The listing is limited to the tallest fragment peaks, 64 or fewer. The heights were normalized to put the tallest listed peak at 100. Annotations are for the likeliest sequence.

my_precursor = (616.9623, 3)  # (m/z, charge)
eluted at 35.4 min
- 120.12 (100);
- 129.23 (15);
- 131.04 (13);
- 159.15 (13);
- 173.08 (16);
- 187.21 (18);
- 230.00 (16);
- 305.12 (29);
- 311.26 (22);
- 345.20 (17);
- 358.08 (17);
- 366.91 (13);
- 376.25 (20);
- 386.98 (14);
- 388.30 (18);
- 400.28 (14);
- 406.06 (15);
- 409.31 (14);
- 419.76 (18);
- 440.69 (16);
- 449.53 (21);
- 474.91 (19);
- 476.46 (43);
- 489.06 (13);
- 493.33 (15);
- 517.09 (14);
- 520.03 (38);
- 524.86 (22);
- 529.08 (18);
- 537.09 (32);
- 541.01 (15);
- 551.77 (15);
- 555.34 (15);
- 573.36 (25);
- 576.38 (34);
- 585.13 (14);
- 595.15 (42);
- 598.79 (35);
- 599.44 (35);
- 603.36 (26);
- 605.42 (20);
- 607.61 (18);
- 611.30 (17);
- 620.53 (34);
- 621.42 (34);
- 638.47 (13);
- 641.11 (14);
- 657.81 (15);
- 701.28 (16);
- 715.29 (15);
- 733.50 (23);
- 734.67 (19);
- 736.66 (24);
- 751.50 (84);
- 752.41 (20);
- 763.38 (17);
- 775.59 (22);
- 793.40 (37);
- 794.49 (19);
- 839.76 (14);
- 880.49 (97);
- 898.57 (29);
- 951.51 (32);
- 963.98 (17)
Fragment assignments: 120.12 imm(F), 305.12 y3 or b3-H2O, 376.25 b7++, 388.30 y4-H2O, 440.69 y9++, 476.46 y10++, 520.03 b10-H2O++, 529.08 b10++, 603.36 y6-H2O, 611.30 precursor-H2O+++, 621.42 y6, 638.47 b6, 751.50 b7, 752.41 b7 13C, 793.40 y8, 794.49 y8 13C, 880.49 y9, 898.57 b8, 951.51 y10
Proposed sequence: QGHDVTLFASGDSQTSAK
Match probability: 99%
Not ruled out: none found
Calculated monoisotopic mass: 1847.8650 Da; Matched intensity: 44%; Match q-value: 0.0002

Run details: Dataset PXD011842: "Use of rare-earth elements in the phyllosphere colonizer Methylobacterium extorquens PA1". Source organism: Methylorubrum extorquens PA1. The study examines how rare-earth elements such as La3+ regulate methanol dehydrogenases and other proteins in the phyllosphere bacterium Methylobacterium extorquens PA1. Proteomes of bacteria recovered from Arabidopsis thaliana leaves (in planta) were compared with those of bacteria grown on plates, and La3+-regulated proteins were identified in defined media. The proteins underwent trypsin digestion. The mass spectrometer used was Orbitrap Fusion, with HCD as the fragmentation method. Fragment m/z values are accurate only to about 0.5.